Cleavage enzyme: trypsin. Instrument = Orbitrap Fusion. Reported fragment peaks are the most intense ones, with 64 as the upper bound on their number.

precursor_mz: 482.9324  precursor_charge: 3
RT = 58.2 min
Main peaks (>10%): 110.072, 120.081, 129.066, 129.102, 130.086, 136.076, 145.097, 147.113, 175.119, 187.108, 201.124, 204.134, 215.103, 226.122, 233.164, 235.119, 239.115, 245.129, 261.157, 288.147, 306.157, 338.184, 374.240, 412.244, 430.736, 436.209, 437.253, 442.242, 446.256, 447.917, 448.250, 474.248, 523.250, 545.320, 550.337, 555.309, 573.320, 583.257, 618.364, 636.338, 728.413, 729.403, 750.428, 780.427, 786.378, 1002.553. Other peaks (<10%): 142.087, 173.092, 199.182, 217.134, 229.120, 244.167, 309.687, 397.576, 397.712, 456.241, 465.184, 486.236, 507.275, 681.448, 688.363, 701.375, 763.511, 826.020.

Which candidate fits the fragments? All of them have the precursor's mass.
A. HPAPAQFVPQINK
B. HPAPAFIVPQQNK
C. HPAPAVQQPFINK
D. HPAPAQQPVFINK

Answer: C
Number of matched b and y ions: 6 for A, 5 for B, 10 for C and 6 for D.

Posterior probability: 99%
Annotated peaks: H immonium 110.07 | F immonium 120.08 | y1-H2O 129.10 | y1-NH3 130.09 | y1 147.11 | b2 235.12 | y2 261.16 | b3-H2O 288.15 | b3 306.16 | y5^2 309.69 | y3 374.24 | a5 446.26 | b5-H2O 456.24 | b5 474.25 | a6 545.32 | b6-H2O 555.31 | b6 573.32 | y5 618.36 | b7 701.38 | y6-NH3 729.40